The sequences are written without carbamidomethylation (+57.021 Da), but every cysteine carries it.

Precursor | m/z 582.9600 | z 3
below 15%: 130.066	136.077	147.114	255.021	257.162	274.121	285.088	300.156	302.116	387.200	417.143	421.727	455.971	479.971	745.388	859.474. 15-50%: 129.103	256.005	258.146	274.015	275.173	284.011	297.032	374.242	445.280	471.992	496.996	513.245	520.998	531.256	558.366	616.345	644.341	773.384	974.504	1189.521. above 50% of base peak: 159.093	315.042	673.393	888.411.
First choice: RTEGSLEDWDIAVQK [0.90]
Modifications: none; Chemical formula: C75H119N21O27; Calculated monoisotopic mass: 1745.8584 Da; Error: -0.1 ppm; Matched intensity: 64%; Backbone bonds with an ion: 11 of 14; Protein match: Spliceosome associated factor 3, U4/U6 recycling protein (SART3, Q15020); Protein's organism: Homo sapiens; Precursor neutral mass: 1745.858 Da; Residues whose order the peaks leave open: R1-E3, G4-S5
Peak identities:
mz,ion
147.11,y1
275.17,y2
374.24,y3
445.28,y4
558.37,y5
673.39,y6
859.47,y7
974.50,y8
387.20,b3
531.26,b5
644.34,b6
773.38,b7
888.41,b8
1189.52,b10
129.10,y1-H2O
257.16,y2-H2O
258.15,y2-NH3
421.73,y7-NH3^2
513.25,b5-H2O
616.35,a6
745.39,a7
274.12,int(DW-CO)
300.16,int(DIA)
302.12,int(DW)
417.14,int(DWD)
159.09,imm W

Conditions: Species sampled: Homo sapiens. How were the ions fragmented? By HCD.